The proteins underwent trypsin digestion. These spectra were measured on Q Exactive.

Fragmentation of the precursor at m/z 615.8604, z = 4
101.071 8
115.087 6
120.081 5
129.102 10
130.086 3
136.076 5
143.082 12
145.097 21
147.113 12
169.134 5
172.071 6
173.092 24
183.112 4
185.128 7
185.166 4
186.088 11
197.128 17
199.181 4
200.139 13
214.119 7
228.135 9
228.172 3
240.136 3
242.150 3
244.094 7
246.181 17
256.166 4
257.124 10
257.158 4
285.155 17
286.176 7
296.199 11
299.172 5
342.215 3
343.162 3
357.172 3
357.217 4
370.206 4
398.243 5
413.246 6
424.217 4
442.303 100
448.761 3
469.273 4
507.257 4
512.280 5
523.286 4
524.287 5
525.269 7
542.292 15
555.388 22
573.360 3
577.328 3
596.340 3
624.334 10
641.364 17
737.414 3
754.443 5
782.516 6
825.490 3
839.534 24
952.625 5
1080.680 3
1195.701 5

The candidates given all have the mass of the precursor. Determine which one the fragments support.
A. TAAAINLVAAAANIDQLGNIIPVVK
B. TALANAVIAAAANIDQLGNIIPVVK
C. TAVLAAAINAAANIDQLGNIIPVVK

Answer B: TALANAVIAAAANIDQLGNIIPVVK. Matching b and y ions: 13 for A, 16 for B and 11 for C.

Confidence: 99%
Assigned peaks:
y1 147.113
y2 246.181
y4 442.303
y5 555.388
y7 782.516
y8 839.534
y9 952.625
y10 1080.680
y11 1195.701
b2 173.092
b3 286.176
b4 357.217
b6 542.292
b7 641.364
b8 754.443
b9 825.490
y1-H2O 129.102
y1-NH3 130.086
y2-H2O 228.172
b6-H2O 524.287
b6-NH3 525.269
b7-NH3 624.334
b8-NH3 737.414
a2 145.097
int AA-CO 115.087
int AA 143.082
int PV-CO 169.134
int GN 172.071
int AL 185.128
int AN 186.088
int PV 197.128
int NI-CO 200.139
int AAA 214.119
int NI 228.135
int QL 242.150
int DQ 244.094
int ALA 256.166
int ANA 257.124
int NAV 285.155
int PVV 296.199
int LAN 299.172
int NID 343.162
int ALAN 370.206
int NAVI 398.243
imm(Q) 101.071